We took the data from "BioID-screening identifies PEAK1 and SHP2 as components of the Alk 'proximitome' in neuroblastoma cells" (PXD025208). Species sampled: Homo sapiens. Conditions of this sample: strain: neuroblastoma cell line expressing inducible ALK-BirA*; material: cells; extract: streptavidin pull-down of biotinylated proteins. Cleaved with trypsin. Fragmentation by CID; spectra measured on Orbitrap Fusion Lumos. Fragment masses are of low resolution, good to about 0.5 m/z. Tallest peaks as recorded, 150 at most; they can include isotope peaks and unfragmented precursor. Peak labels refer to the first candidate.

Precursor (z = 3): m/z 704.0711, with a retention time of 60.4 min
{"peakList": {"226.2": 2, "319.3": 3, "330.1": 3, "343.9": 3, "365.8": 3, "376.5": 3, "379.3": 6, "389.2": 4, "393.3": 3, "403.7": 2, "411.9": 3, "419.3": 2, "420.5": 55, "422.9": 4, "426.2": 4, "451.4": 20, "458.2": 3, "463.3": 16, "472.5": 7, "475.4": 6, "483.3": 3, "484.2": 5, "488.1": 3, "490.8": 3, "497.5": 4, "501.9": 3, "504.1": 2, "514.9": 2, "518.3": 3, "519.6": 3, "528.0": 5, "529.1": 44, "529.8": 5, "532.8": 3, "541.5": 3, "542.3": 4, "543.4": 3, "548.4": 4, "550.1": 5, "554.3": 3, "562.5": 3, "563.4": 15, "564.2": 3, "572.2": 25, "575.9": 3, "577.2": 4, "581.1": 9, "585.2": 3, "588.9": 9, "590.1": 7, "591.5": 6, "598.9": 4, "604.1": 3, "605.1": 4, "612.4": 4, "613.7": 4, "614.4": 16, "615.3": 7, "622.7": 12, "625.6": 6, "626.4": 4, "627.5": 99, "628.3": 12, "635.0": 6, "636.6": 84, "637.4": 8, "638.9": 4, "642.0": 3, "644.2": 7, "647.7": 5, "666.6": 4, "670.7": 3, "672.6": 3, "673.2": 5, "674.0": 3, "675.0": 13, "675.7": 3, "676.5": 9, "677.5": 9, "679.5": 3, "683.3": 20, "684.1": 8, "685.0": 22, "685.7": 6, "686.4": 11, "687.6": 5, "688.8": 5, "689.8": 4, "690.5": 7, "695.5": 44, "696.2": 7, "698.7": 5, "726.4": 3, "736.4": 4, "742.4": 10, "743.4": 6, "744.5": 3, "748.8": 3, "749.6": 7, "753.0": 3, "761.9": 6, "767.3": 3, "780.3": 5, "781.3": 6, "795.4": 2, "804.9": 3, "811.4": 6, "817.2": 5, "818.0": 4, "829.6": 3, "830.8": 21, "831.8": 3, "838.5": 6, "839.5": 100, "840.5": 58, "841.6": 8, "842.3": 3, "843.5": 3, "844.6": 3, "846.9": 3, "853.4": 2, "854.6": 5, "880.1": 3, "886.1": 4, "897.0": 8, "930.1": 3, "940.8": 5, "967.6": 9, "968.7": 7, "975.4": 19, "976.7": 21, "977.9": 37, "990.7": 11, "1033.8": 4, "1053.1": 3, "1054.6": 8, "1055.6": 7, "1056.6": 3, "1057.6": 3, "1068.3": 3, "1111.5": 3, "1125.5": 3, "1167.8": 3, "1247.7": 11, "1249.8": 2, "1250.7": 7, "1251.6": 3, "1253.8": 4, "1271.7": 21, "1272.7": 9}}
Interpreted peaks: 451.4 [y_1 +K(+304.21)], 614.4 [y_2 +Y], 742.4 [y_3 +Q], 839.5 [y_4 +P], 420.5 [y_4^2+], 967.6 [y_5 +Q], 1054.6 [y_6 +S], 1167.8 [y_7 +L], 686.4 [b_3 +(+304.21)-FHP], 529.1 [b_7^2+], 1271.7 [b_9 +SQ], 636.6 [b_9^2+], 685.0 [b_10^2+ +P], 830.8 [b_12^2+ +QY], 463.3 [b_6-18^2+], 563.4 [b_8-18^2+], 627.5 [b_9-18^2+], 615.3 [y_2 M+1], 743.4 [y_3 M+1], 840.5 [y_4 M+1], 968.7 [y_5 M+1], 1272.7 [b_9 M+1]
Proposed peptide: (+304.21)-FHPASVLSQPQYK(+304.21)
Certainty: 0.99
Alternatives: none close
PTMs: a TMTpro tag on the N-terminus and a TMTpro tag on K13 | Theoretical neutral mass: 2109.1868 Da | Protein's organism: Homo sapiens | Order taken from the database: F1-P3, A4-V6